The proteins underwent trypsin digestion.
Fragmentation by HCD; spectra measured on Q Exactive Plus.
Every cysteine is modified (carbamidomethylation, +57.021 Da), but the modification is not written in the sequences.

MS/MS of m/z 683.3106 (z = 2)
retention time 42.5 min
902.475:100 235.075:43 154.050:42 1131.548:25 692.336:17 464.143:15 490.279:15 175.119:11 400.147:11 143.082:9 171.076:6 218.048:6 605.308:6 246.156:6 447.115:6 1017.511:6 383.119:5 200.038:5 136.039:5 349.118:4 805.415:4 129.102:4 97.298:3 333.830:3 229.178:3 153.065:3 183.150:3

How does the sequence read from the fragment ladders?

Precursor at m/z 683.3106 and 2+, hence neutral mass 1364.607 Da.

Starting from water plus a proton (19.018), the y series reads from the C-terminus:
y1 175.119: +156.101 = R
y2 246.156: +71.037 = A
y4 490.279: +244.123 = a mass that would fit F + P, or L/I + M
y5 605.308: +115.029 = D
y6 692.336: +87.028 = S
y7 805.415: +113.079 = L/I
y8 902.475: +97.060 = P
y9 1017.511: +115.036 = D
y10 1131.548: +114.037 = N
The last y ion falls 234.07 short of MH+, which corresponds to a mass that would fit M(+15.99) + S

The b series goes from the N-terminus, and its starting value is a proton (1.007):
b2 235.075: +234.068 = a mass that would fit M(+15.99) + S
b3 349.118: +114.043 = N
b4 464.143: +115.025 = D

So far the sequence reads <gap 234.068>NDPLSD<gap 244.123>AR, with masses in place of the unread parts. L stands for leucine or isoleucine, which have the same mass.

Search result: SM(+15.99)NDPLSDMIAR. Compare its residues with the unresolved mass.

- SM(+15.99): calculated 234.067, observed 234.068
- MI: calculated 244.125, observed 244.123
The whole peptide comes to 1364.606 Da, against 1364.607 measured.

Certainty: 0.99
Interpreted peaks:
902.475  y_8
235.075  b_2
1131.548  y_10
692.336  y_6
464.143  b_4
490.279  y_4
175.119  y_1
400.147  b_4-CH4SO
171.076  b_2-CH4SO
605.308  y_5
246.156  y_2
447.115  b_4-NH3
1017.511  y_9
349.118  b_3
805.415  y_7